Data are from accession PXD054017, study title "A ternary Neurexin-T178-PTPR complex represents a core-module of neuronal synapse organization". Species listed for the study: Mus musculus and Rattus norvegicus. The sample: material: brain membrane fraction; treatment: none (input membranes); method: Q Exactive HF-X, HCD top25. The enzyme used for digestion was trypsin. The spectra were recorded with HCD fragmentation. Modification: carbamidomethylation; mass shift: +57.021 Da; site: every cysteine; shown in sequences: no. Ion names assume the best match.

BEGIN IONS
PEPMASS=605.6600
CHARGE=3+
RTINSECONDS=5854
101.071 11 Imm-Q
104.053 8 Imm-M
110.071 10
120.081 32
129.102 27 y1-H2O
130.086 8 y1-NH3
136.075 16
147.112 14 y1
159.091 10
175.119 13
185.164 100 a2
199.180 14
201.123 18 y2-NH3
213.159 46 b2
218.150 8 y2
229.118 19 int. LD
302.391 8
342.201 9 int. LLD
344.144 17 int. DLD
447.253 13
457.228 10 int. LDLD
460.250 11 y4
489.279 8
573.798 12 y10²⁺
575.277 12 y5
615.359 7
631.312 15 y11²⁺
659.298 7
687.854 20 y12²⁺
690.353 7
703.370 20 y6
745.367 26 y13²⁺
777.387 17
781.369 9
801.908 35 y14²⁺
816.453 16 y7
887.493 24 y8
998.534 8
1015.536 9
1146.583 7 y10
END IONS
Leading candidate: VLLDLDMQAIKDNQAK [99%]
Modifications: none
Molecular formula: C78H135N21O26S
Mass error: -1.4 ppm
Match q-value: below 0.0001
Neutral mass: 1813.958 Da
Order taken from the database: V1-L2, M7-Q8, N13-Q14